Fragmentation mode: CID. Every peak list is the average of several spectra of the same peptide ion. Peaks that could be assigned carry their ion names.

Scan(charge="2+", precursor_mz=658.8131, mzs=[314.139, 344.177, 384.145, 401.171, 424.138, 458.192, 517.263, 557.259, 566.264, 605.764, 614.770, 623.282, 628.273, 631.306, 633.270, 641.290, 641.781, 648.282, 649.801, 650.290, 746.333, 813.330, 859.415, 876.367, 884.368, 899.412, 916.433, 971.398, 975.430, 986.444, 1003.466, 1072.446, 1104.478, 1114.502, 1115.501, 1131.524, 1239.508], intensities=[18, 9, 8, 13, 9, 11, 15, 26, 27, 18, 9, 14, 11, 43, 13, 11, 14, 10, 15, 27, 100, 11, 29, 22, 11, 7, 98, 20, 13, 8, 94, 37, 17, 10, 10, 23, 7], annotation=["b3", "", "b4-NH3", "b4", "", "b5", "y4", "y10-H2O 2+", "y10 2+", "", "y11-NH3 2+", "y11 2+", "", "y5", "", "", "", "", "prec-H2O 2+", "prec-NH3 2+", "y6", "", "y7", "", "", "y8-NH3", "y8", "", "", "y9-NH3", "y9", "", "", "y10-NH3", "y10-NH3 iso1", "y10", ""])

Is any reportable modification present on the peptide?
No modifications to list.

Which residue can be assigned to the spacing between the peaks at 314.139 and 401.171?
The gap amounts to 87.032; the matching residue is serine (S) at residue mass 87.032.

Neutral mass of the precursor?
The m/z less the proton mass (1.00728), all multiplied by 2, is 1315.612 Da.

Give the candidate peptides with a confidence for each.
1) ANQSGIDNNLDR | 99%

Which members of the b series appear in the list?
b3, b4 and b5.

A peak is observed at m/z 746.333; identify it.
m/z: 746.333 | Ion: y6 | Description: the last 6 residues (DNNLDR), charge 1+

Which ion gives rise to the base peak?
The peak at m/z 746.333 belongs to y6, i.e. the last 6 residues (DNNLDR), charge 1+.

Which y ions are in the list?
y4, y5, y6, y7, y8, y9, y10 and y11.